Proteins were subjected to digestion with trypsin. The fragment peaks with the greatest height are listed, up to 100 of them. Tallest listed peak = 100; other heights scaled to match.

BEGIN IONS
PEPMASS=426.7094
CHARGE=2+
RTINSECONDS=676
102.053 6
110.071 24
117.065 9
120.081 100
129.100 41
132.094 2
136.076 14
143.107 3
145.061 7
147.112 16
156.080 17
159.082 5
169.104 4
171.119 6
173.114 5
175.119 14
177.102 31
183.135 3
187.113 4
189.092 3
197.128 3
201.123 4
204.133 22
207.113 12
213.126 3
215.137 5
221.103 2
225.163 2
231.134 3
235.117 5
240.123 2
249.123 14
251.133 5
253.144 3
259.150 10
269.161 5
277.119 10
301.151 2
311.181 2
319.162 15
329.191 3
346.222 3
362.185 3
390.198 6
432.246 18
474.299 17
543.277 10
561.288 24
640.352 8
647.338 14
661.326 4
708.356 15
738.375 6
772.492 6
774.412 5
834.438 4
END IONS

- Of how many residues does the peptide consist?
  8 amino acid residues.

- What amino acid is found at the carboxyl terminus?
  That is lysine (K).

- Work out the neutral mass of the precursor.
  851.404 Da, found by subtracting 1.00728 from the m/z and multiplying the difference by 2.

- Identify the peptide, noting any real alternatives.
  GSFEIDGK 99%

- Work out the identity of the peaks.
  147.112 [y1], 204.133 [y2], 319.162 [y3], 432.246 [y4], 561.288 [y5], 708.356 [y6], 145.061 [b2], 301.151 [y3-H2O], 543.277 [y5-H2O], 117.065 [a2], 249.123 [FE-CO internal], 277.119 [FE internal], 120.081 [immonium F]

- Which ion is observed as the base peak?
  The m/z 120.081 peak is immonium F, meaning the immonium ion of phenylalanine.

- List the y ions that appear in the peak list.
  y1, y2, y3, y4, y5 and y6.

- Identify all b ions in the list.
  b2.